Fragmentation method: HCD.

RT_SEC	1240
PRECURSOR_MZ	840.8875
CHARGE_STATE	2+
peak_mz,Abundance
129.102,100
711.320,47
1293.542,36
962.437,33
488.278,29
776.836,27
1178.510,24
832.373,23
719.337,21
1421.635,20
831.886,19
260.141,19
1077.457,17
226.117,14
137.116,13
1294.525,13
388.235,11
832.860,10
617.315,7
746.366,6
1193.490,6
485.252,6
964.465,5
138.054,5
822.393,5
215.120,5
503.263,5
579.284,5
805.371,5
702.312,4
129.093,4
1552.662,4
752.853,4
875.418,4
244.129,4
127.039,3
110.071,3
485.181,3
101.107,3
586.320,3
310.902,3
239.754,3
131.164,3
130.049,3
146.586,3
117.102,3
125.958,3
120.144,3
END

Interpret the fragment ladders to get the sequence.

Precursor (2+) at m/z 840.8875: neutral mass 1679.760 Da.

y ladder from the C-terminus, baseline water + proton = 19.018:
y(n) 488.278: +469.260 = an unresolved gap
y(n) 617.315: +129.037 = E
y(n) 746.366: +129.051 = E
y(n) 875.418: +129.052 = E
y(n) 962.437: +87.019 = S
y(n) 1077.457: +115.020 = D
y(n) 1178.510: +101.053 = T
y(n) 1293.542: +115.032 = D
y(n) 1421.635: +128.093 = K
y(n) 1552.662: +131.027 = M
From the last y ion to the intact peptide (MH+): 128.11 = K

b ions in order from the N-terminus, measured from a proton (1.007):
b2 260.141: +259.134 = maybe K + M; order not shown
b3 388.235: +128.094 = K
b4 503.263: +115.028 = D
b6 719.337: +216.074 = maybe D + T, or E + S; order not shown
b(n) 1193.490: +474.153 = an unresolved gap
Delta mass, final b ion to full peptide (MH+ minus water): 469.27 = an unresolved gap

Reading, N- to C-terminus: KMKDTDSEEE{469.260} (unresolved stretches are given as masses).

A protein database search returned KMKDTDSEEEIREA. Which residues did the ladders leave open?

469.260 = IREA (calculated 469.265)
Its calculated mass is 1679.767 Da, and the precursor gives 1679.760.

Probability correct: 99%
Peak identities:
ion	m/z
a1+	101.107
int KD	244.129
b2+	260.141
b3+	388.235
b4-H2O+	485.252
y4+	488.278
b4+	503.263
y5+	617.315
b6-NH3+	702.312
y12++	711.320
b6+	719.337
y6+	746.366
y13++	776.836
prec-H2O++	831.886
prec-NH3++	832.373
y7+	875.418
y8+	962.437
y9+	1077.457
y10+	1178.510
b10+	1193.490
y11+	1293.542
y12+	1421.635
y13+	1552.662